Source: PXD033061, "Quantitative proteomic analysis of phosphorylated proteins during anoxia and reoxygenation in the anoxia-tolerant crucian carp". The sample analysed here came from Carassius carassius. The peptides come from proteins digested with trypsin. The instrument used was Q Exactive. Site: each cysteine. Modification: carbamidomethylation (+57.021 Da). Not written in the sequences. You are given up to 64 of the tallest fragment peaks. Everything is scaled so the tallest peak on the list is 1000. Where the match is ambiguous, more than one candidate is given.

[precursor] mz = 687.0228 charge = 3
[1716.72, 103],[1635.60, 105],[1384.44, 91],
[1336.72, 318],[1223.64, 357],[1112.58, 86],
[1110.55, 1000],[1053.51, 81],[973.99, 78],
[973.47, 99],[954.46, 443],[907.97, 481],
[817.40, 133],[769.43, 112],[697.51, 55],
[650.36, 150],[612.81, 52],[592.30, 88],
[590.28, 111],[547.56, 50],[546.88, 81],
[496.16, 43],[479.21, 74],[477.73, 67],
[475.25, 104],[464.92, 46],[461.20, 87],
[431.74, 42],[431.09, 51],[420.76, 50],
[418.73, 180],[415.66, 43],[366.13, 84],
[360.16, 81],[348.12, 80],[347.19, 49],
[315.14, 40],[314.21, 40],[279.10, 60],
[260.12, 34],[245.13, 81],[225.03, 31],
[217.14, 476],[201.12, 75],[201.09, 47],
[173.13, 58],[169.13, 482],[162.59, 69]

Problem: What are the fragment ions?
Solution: 347.19 is y(3) +AEK; 475.25 is y(4) +Q; 590.28 is y(5) +D; 817.40 is y(7) +NI; 954.46 is y(8) +H; 477.73 is y(8)^2; 1110.55 is y(10) +GV; 1223.64 is y(11) +L; 1336.72 is y(12) +L; 907.97 is y(16)^2; 245.13 is b(2) +IM; 360.16 is b(3) +D; 217.14 is a(2); 173.13 is int SL-28; 201.09 is int AE; 201.12 is int SL; 279.10 is int DY; 314.21 is int SLL; 348.12 is int DYS-18; 366.13 is int DYS; 479.21 is int DYSL

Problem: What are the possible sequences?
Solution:
1. IMDYSLLLGVHNIDQAEK	secure

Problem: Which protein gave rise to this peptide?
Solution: Phosphatidylinositol 4-phosphate 5-kinase type-1 gamma-like isoform X1 (LOC113064880, A0A6P6M509, Carassius auratus), residues 318 to 335; the same sequence is also encoded elsewhere (other genes: 2).

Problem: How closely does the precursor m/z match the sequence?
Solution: Calc. m/z 687.0225, error +0.5 ppm.

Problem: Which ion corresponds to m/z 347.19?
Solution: m/z 347.19 is identified as y(3), representing the last 3 residues (AEK), charge 1+.

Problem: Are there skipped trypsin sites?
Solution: The peptide contains none.